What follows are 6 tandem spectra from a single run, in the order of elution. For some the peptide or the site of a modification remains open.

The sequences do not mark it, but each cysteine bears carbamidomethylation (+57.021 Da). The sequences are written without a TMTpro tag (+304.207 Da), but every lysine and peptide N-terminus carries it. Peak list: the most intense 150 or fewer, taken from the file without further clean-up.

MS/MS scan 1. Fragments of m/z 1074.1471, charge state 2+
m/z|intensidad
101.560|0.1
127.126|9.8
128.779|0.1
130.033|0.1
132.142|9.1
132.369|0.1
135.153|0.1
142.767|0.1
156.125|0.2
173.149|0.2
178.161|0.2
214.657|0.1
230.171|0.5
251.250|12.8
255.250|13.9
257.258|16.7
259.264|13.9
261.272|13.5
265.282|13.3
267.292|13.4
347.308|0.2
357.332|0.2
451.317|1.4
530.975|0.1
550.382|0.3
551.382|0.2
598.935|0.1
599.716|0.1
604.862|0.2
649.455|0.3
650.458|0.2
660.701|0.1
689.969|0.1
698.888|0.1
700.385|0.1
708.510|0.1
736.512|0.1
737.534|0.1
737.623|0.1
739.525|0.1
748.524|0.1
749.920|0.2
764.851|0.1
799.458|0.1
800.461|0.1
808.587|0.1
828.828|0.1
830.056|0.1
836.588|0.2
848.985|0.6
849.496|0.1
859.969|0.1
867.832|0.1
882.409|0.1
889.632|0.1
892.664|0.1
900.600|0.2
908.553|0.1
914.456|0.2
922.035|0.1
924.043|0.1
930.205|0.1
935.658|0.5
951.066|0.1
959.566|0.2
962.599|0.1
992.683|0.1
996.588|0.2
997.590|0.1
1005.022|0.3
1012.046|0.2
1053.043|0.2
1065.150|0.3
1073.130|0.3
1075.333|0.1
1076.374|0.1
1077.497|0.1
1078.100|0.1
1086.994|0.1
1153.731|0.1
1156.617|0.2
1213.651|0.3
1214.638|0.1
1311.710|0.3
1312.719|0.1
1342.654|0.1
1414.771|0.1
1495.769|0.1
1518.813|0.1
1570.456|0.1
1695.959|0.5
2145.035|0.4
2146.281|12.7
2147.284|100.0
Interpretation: KVVGCSCVVVK
Confidence: uncertain, 60%
Next best: none of these (uncertain, 40%)
Annotated peaks: y1 +K 451.317, y2 +V 550.382, y3 +V 649.455, y4 +V 748.524, y5 +C 908.553, y9 1311.710, b2 +KV 836.588, b3 +V 935.658, b4 +G 992.683, b7(2+) +CSC 700.385, b8(2+) +V 749.920, b9(2+) +V 799.458, b10(2+) +V 848.985, a2 808.587, prec-H2O(2+) 1065.150, prec 2147.284, tag reporter 127.126, tag reporter 132.142, tag reporter 135.153, y2 M+1 551.382, y3 M+1 650.458, y9 M+1 1312.719

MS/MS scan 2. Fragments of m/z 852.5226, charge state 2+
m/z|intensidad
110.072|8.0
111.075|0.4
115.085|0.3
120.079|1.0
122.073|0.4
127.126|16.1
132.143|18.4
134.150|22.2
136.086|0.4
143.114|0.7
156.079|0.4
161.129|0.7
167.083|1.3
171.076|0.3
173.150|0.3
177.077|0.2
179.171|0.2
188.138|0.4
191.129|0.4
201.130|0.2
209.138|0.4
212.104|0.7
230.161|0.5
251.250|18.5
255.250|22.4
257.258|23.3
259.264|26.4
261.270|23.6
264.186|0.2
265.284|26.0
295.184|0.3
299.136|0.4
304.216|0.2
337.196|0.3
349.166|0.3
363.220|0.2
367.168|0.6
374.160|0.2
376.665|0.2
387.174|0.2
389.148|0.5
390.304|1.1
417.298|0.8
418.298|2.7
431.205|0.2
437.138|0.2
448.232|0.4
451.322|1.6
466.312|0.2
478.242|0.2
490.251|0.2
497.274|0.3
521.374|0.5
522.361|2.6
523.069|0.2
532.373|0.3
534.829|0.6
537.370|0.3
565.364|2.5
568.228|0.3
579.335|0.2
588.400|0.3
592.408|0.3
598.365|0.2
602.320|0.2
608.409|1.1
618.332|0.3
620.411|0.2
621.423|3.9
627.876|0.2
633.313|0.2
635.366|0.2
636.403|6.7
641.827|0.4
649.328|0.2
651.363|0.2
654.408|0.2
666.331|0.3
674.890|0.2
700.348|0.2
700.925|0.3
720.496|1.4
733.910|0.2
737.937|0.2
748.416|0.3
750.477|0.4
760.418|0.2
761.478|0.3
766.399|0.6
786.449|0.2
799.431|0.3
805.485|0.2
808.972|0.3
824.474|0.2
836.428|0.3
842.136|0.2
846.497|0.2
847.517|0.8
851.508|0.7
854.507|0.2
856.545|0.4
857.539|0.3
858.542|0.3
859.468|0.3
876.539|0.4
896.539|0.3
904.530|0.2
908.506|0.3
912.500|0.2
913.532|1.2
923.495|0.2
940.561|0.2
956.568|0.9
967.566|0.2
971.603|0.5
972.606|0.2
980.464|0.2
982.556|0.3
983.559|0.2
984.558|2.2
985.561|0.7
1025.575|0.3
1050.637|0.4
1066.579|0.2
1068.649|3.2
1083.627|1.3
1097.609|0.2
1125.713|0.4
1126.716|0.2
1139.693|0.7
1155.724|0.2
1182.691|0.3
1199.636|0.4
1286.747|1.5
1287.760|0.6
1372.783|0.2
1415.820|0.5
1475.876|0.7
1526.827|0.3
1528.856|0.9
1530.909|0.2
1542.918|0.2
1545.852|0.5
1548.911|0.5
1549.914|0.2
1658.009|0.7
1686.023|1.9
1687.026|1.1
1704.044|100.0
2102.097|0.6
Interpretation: IFAPNHVVAK
Confidence: probable, 90%
Mods: only the fixed ones; Calculated monoisotopic mass: 1703.0380 Da; Order taken from the database: N5-H6
Annotated peaks: y1 +K 451.322, y2 +A 522.361, y3 +V 621.423, y4 +V 720.496, y6 +NH 971.603, y7 +P 1068.649, y7(2+) 534.829, y8 +A 1139.693, y9 +F 1286.747, b1 +I 418.298, b2 +F 565.364, b3 +A 636.403, b6 +PNH 984.558, b7 +V 1083.627, b8 +V 1182.691, y9-NH3(2+) 635.366, b7-NH3 1066.579, a1 390.304, a2 537.370, a3 608.409, a6 956.568, prec 1704.044, imm H 110.072, imm F 120.079, tag reporter 127.126, tag reporter 132.143, tag reporter 134.150, imm H M+1 111.075, y6 M+1 972.606, b6 M+1 985.561, y9 M+1 1287.760

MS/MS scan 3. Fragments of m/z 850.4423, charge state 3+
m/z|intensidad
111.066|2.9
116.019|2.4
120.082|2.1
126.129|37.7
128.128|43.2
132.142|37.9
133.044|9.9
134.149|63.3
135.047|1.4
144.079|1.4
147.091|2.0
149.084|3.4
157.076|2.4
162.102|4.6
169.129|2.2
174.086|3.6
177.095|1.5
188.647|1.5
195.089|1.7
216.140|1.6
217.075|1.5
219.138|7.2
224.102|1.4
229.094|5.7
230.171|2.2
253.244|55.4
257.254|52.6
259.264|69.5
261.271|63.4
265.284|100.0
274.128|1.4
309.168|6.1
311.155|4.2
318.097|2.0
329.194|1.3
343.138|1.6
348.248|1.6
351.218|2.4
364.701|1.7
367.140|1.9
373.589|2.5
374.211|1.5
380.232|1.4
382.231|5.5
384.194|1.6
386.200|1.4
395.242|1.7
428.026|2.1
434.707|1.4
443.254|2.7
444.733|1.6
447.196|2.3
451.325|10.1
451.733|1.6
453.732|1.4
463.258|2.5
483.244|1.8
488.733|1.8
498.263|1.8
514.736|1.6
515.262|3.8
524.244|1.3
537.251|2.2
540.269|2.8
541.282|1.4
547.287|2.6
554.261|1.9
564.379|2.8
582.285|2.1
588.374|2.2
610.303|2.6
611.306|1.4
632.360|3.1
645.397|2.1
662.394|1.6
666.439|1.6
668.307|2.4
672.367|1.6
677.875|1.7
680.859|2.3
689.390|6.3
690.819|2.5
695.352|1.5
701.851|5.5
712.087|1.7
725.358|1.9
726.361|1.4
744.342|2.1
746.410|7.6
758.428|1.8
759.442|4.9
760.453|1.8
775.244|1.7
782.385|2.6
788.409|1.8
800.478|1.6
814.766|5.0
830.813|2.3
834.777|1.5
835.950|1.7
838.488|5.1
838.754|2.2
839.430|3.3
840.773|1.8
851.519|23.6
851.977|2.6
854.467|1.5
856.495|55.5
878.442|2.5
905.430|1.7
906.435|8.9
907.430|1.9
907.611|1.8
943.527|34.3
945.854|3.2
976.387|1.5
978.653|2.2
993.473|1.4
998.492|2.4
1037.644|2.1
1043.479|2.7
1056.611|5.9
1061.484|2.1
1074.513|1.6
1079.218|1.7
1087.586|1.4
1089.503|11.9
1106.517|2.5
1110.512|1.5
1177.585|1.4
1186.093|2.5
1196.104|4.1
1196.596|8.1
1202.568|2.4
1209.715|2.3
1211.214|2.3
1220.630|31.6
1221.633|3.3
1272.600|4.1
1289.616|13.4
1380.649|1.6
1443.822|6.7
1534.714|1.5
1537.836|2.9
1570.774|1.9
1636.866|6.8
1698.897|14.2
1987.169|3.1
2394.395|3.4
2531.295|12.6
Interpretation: VNNGGCSNLCLLSPGGGHK
Confidence: secure, 99%
Mods: only the fixed ones; Calculated monoisotopic mass: 2548.3136 Da; Order taken from the database: V1-G4, N8-L11, H18-K19
Annotated peaks: y2 +HK 588.374, y3 +G 645.397, y5 +GG 759.442, y6 +P 856.495, y7 +S 943.527, y8 +L 1056.611, b4 689.390, b5 +G 746.410, b6 +C 906.435, b7 +S 993.473, y7-H2O(2+) 463.258, b4-NH3 672.367, b8-H2O 1089.503, a6 878.442, imm C(cam) 133.044, tag reporter 126.129, tag reporter 128.128, tag reporter 132.142, tag reporter 134.149

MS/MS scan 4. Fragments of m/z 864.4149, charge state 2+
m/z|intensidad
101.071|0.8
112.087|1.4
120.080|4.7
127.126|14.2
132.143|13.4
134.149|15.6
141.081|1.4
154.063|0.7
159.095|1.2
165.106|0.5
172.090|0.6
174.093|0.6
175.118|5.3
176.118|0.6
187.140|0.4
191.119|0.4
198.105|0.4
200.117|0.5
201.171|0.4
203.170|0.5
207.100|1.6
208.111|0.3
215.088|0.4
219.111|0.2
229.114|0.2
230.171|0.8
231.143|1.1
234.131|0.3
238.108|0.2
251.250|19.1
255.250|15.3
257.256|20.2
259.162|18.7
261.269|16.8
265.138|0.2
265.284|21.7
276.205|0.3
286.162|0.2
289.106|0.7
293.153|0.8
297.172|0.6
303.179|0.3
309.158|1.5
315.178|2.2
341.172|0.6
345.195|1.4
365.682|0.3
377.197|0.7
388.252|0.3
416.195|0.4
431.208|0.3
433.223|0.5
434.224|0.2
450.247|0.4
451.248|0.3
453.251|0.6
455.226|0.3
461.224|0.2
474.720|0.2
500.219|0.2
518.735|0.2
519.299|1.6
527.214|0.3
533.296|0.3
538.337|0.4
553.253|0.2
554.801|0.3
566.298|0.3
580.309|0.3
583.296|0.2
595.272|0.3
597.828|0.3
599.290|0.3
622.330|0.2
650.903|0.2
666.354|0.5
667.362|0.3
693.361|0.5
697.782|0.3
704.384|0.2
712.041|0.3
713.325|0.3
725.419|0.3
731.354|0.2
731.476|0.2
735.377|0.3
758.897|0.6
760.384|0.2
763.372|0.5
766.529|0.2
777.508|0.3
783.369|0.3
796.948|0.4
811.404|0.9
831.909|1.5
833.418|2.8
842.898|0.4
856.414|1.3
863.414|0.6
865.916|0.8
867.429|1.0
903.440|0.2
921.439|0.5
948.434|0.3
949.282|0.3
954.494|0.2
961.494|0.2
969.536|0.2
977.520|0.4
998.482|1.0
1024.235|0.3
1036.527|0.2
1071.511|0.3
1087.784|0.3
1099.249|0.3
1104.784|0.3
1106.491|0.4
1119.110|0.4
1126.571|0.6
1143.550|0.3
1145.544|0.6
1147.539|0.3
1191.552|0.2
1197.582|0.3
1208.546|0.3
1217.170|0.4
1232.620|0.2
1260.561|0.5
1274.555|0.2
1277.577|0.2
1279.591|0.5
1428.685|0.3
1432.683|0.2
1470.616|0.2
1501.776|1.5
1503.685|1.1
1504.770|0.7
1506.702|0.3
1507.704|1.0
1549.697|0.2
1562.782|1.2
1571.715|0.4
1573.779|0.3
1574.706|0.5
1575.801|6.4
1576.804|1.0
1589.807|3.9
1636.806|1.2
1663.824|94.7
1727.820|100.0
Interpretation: M(+15.99)MFMSSATAFQR
Confidence: uncertain, 60%
Next best: MM(+15.99)FMSSATAFQR (outside chance, 25%); none of these (outside chance, 15%)
Annotated peaks, assuming the first: y1 +R 175.118, y2 +Q 303.179, y3 +F 450.247, y5 +TA 622.330, y6 +A 693.361, y8 +SS 867.429, y9 +M 998.482, y10 +F 1145.544, b2 +M(+15.99)M 583.296, b5 +FMS 948.434, b7 +SA 1106.491, y3-NH3 433.223, y7-NH3 763.372, b8-CH4SO 1143.550, b9-H2O 1260.561, prec 1727.820, imm Q 101.071, imm R-NH3 112.087, imm F 120.080, tag reporter 127.126, tag reporter 132.143, tag reporter 134.149, y3-NH3 M+1 434.224

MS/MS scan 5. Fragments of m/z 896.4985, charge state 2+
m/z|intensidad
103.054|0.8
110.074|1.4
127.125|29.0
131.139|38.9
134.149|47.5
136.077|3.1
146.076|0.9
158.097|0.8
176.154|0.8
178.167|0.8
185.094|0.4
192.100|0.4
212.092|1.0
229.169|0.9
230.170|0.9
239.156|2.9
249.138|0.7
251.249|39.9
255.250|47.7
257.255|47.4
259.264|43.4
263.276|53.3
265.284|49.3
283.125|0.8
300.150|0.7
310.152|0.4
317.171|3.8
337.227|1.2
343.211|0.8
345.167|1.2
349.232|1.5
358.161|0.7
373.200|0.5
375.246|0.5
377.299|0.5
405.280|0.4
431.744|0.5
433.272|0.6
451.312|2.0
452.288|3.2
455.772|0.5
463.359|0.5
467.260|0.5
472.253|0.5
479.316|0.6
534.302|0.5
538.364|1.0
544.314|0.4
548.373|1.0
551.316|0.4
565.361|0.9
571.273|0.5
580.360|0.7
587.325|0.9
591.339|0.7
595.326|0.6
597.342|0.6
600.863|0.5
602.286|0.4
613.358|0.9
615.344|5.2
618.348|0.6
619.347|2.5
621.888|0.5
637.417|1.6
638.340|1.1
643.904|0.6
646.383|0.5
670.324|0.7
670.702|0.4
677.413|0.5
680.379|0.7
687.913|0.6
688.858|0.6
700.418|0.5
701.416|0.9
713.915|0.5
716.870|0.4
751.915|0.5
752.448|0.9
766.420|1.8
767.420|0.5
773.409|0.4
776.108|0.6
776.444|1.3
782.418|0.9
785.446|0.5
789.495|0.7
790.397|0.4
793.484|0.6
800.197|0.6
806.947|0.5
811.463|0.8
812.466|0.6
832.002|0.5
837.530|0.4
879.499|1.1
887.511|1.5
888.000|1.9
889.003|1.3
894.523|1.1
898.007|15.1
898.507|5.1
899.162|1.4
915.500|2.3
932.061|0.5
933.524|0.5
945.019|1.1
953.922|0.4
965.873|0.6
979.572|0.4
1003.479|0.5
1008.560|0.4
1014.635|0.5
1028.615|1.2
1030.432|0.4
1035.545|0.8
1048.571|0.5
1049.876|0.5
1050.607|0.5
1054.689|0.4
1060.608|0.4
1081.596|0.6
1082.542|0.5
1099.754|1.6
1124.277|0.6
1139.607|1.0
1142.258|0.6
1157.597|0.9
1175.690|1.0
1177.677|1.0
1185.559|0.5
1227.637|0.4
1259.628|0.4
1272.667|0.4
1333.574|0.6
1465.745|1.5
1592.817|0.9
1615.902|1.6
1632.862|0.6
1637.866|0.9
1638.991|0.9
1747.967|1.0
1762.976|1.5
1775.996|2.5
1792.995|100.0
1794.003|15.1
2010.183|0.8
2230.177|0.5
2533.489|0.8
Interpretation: FYPWTIDNK
Confidence: probable, 90%
Mods: only the fixed ones; Calculated monoisotopic mass: 1790.9853 Da; Order taken from the database: P3-W4
Annotated peaks: y1 +K 451.312, y2 +N 565.361, y3 +D 680.379, y4 +I 793.484, y5 +T 894.523, y7 +PW 1177.677, b1 +F 452.288, b2 +Y 615.344, b7 1227.637, y4-NH3 776.444, b2-H2O 597.342, prec-H2O(2+) 887.511, prec-NH3(2+) 888.000, imm Y 136.077, tag reporter 127.125, tag reporter 131.139, tag reporter 134.149

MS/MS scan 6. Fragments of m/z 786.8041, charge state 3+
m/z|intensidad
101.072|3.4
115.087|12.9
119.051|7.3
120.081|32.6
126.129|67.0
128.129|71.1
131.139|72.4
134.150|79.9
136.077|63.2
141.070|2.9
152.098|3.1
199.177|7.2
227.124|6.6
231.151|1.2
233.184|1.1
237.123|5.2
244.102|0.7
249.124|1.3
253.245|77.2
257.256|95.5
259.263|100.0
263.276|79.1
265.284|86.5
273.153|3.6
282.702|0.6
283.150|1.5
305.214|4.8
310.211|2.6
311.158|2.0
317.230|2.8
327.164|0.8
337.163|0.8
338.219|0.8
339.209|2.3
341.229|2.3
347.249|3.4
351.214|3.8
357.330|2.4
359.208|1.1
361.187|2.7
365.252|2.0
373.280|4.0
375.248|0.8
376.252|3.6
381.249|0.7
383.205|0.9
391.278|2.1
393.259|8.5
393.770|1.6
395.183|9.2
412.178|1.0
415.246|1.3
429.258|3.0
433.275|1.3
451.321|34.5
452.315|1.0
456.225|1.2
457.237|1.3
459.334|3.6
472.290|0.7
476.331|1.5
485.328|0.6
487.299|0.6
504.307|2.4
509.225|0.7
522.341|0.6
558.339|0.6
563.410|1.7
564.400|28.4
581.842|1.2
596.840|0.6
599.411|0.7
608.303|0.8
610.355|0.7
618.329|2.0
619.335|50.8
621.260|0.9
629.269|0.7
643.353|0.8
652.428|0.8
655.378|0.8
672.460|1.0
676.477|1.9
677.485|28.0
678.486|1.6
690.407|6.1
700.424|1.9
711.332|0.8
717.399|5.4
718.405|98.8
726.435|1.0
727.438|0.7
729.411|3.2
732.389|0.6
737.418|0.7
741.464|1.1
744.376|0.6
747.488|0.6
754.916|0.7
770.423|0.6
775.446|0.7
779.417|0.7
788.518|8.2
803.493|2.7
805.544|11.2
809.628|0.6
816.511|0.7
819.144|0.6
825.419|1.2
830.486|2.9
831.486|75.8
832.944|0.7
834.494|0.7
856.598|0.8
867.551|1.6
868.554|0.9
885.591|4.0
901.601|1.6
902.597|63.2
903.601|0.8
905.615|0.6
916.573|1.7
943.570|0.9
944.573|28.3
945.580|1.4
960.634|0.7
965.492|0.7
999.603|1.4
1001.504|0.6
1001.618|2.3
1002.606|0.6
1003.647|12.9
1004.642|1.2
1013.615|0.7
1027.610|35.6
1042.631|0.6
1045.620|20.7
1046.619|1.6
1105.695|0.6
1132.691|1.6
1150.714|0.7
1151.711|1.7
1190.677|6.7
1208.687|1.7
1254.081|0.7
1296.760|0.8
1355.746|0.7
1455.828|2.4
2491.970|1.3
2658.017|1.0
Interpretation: AGADVIITYFTPQLLK
Confidence: secure, 99%
Mods: only the fixed ones; Calculated monoisotopic mass: 2357.3856 Da; Order taken from the database: none
Annotated peaks: y1 +K 451.321, y2 +L 564.400, y2(2+) 282.702, y3 +L 677.485, y4 +Q 805.544, y5 +P 902.597, y6 +T 1003.647, y7 +F 1150.714, b1 +A 376.252, b2 +G 433.275, b3 +A 504.307, b4 +D 619.335, b5 +V 718.405, b6 +I 831.486, b7 +I 944.573, b8 +T 1045.620, b9 +Y 1208.687, b10 +F 1355.746, y4-NH3 788.518, y7-H2O 1132.691, y8-NH3 1296.760, b8-H2O 1027.610, b9-H2O 1190.677, a5 690.407, a6 803.493, a7 916.573, FT internal 249.124, TPQ internal 327.164, imm Q 101.072, imm F 120.081, imm Y 136.077, tag ion 305.214, tag reporter 126.129, tag reporter 128.129, tag reporter 131.139, tag reporter 134.150, y3 M+1 678.486, y5 M+1 903.601, b7 M+1 945.580, y6 M+1 1004.642, b8 M+1 1046.619

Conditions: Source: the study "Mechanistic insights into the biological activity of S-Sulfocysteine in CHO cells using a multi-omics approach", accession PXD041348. Sample organism: Cricetulus griseus. The proteins were cleaved with trypsin. Spectra were acquired on timsTOF Pro.